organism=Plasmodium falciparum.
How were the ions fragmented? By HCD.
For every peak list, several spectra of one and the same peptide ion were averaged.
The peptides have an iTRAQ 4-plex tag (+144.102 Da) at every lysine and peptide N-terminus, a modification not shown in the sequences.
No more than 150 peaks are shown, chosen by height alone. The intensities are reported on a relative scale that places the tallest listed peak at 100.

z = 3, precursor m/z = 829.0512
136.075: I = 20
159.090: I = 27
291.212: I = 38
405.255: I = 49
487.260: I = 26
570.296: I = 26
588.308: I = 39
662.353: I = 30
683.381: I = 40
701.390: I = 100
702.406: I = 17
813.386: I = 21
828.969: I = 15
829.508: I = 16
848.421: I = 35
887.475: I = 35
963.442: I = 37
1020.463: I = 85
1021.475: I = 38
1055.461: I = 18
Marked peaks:
  291.212 y_1 +K
  405.255 y_2 +N
  662.353 y_4 +EQ
  848.421 y_6 +GE
  963.442 y_7 +D
  1020.463 y_8 +G
  487.260 b_3 +DNL
  588.308 b_4 +T
  701.390 b_5 +L
  887.475 b_6 +W
  570.296 b_4-H2O
  683.381 b_5-H2O
  159.090 W immonium
  1021.475 y_8 isotope
Proposed peptides:
* DNLTLWTSDM(ox)QGDGEEQNK, probability 95%
Modifications: oxidation on M10 | Elemental formula: C97[13C]6H161N27[15N]2O40S | Theoretical neutral mass: 2484.1318 Da | Intensity explained: 85%